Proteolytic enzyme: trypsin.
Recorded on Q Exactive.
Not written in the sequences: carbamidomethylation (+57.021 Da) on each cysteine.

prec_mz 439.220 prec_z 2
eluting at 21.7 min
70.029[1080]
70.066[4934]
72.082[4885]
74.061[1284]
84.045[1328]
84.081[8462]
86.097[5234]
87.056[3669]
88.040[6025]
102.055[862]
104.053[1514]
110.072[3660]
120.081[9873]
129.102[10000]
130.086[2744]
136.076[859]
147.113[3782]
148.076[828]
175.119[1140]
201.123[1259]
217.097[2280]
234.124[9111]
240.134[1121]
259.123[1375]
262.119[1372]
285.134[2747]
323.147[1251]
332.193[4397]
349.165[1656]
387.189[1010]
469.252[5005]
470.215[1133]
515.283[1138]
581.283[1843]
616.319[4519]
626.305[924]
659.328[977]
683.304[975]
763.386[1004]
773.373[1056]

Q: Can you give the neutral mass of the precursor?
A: 876.425 Da = 2 × (m/z − 1.00728).

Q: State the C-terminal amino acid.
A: K = lysine.

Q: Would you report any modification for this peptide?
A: No reportable modification.

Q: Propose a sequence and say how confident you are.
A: NFFHGQK
Certainty: 99%
Other possibilities: none found

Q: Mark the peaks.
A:
immonium Q-NH3: 84.045
immonium K-NH3: 84.081
a1: 87.056
immonium H: 110.072
immonium F: 120.081
y1-H2O: 129.102
y1-NH3: 130.086
y1: 147.113
a2: 234.124
b2: 262.119
internal-FH: 285.134
internal-HGQ: 323.147
y3: 332.193
y4: 469.252
internal-FHGQ: 470.215
y5: 616.319
y6: 763.386

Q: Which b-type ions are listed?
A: b2.

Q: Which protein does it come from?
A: tRNA pseudouridine synthase B (truB, A0A0B7GYY1, Treponema phagedenis), residues 280 to 286.